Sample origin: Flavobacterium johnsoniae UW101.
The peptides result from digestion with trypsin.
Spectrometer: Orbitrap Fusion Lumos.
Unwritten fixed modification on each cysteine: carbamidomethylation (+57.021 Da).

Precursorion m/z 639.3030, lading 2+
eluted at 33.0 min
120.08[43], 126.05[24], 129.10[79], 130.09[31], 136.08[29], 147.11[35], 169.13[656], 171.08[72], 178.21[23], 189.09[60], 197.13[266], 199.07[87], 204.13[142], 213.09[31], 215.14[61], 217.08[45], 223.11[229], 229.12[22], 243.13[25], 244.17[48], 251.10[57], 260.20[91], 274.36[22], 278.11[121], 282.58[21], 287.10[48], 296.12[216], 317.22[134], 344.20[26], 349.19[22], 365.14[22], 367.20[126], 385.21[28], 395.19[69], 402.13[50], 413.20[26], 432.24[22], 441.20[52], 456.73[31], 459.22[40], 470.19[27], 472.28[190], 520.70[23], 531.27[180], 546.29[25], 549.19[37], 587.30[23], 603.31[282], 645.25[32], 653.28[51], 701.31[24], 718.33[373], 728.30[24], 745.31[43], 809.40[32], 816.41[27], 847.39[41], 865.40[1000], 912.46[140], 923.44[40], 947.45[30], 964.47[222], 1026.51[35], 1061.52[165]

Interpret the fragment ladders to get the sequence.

The precursor ion at m/z 639.3030 carries charge 2+, so its neutral mass is 1276.591 Da.

y ladder, read from the C-terminal end, beginning with water plus a proton (19.018):
y1 147.11: +128.09 = K
y2 204.13: +57.02 = G
y3 317.22: +113.09 = L/I
y4 432.24: +115.02 = D
y5 546.29: +114.05 = N
y6 603.31: +57.02 = G
y7 718.33: +115.02 = D
y8 865.40: +147.07 = F
y9 964.47: +99.07 = V
y10 1061.52: +97.05 = P
How far from the last y ion to MH+? 216.08 = a gap that could be D + T, or E + S

b ladder, read from the N-terminal end, beginning with a proton (1.007):
b2 217.08: +216.07 = a gap that could be D + T, or E + S
b4 413.20: +196.12 = a gap that could be P + V

Combined: [216.07]PVFDGNDLGK. These steps give only the mass of each gap. L = Leu or Ile.

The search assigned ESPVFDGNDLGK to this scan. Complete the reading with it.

ES weighs 216.075, for the gap of 216.07.
Whole peptide: calculated 1276.594 Da, measured 1276.591.

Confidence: 99%
Peak assignments:
imm(F)	120.08
y1-H2O	129.10
y1-NH3	130.09
y1	147.11
internal-PV-CO	169.13
a2	189.09
internal-PV	197.13
b2-H2O	199.07
y2	204.13
b2	217.08
internal-DL	229.12
internal-DGN	287.10
b3-H2O	296.12
y3	317.22
internal-PVF	344.20
a4	385.21
b4-H2O	395.19
internal-DGND	402.13
b4	413.20
y4	432.24
internal-PVFD	459.22
y10++	531.27
y5	546.29
y6	603.31
y7-NH3	701.31
y7	718.33
y8-H2O	847.39
y8	865.40
y9-NH3	947.45
y9	964.47
y10	1061.52